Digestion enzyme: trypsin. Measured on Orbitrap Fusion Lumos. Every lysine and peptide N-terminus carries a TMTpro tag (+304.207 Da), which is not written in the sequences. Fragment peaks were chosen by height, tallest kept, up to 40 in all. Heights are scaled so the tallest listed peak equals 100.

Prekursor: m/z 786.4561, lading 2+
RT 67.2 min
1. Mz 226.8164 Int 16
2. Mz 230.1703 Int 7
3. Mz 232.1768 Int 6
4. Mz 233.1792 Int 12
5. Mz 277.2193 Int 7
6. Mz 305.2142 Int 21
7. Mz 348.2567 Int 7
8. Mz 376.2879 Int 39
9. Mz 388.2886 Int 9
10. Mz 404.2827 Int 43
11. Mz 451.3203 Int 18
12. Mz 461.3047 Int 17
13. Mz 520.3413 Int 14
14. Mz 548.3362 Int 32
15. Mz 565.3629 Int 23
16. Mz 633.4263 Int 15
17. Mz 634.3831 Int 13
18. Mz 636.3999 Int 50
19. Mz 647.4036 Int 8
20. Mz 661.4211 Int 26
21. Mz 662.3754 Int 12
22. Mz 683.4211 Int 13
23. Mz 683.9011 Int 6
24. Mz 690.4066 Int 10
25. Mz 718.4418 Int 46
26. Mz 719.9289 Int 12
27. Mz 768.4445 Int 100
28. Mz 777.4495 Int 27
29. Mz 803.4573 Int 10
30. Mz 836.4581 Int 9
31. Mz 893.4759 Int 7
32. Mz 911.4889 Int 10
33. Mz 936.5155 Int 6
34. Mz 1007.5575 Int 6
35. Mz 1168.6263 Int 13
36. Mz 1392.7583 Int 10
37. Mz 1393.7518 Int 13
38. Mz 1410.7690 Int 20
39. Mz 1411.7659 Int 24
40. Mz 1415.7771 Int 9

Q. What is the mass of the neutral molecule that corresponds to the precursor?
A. Neutral mass: 1570.898 Da; formula: (m/z − 1.00728) × 2.

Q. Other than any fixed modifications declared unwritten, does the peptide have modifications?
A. Yep: dioxidation on W6.

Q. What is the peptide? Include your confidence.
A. VGSLGW[Dioxidation]ANK
Assignment confidence: 90%

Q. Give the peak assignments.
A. whole tag at 305.2142, a1 at 376.2879, b1 at 404.2827, y1 at 451.3203, b2 at 461.3047, a3 at 520.3413, b3 at 548.3362, y2 at 565.3629, a4 at 633.4263, y3 at 636.3999, b4 at 661.4211, b5 at 718.4418, precursor-H2O++ at 777.4495, y4-H2O at 836.4581, y5 at 911.4889, b6 at 936.5155, b7 at 1007.5575, y8 at 1168.6263